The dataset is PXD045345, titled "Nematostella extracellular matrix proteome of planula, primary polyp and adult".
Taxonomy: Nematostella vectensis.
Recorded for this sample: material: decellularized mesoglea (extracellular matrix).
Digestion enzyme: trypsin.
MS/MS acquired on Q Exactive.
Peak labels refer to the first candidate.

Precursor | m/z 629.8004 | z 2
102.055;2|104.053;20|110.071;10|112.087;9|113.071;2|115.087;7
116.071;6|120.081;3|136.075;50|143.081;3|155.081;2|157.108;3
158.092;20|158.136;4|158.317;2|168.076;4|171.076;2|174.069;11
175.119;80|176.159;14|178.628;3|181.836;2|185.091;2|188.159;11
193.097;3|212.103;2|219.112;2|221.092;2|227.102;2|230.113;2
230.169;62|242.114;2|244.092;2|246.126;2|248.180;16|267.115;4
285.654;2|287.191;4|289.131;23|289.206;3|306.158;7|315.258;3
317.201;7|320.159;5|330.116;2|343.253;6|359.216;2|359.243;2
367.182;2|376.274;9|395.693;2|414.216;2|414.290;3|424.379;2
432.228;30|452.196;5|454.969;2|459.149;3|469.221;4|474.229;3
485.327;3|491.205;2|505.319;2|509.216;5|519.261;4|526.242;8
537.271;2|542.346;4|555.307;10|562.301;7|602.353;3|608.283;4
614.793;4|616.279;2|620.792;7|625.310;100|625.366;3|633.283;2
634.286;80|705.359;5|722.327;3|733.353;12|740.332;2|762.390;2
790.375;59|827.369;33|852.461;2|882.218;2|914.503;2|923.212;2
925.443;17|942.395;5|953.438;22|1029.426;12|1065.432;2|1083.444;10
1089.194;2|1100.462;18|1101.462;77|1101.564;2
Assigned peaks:
y(1): 175.119
y(2): 306.158
y(3): 469.221
y(4): 526.242
y(5): 625.310
y(6): 740.332
y(7): 827.369
y(8): 942.395
b(1): 317.201
b(2): 432.228
b(3): 519.261
b(4): 634.286
b(5): 733.353
b(6): 790.375
b(7): 953.438
y(1)-18: 157.108
y(1)-17: 158.092
y(2)-17: 289.131
y(3)-17: 452.196
y(4)-17: 509.216
y(5)-17: 608.283
y(6)-18: 722.327
b(2)-18: 414.216
b(4)-18: 616.279
a(1): 289.206
a(5): 705.359
a(7): 925.443
precursor-18^2+: 620.792
internal-GY-28: 193.097
internal-GY: 221.092
internal-VGY: 320.159
immonium M: 104.053
immonium R-17: 112.087
immonium Y: 136.075
intact tag: 230.169
Candidates:
  [TMT6plex]-SDSDVGYMR: almost certain, 99%
Mods: a TMT 6/10/11-plex tag on the N-terminus
From protein: E3 ubiquitin-protein ligase MARCHF5 (NEMVEDRAFT_v1g82695, A7RIG4)
Residues: 182-190
Organism: Nematostella vectensis
Observed mass: 1257.586 Da
Residues whose order the peaks leave open: none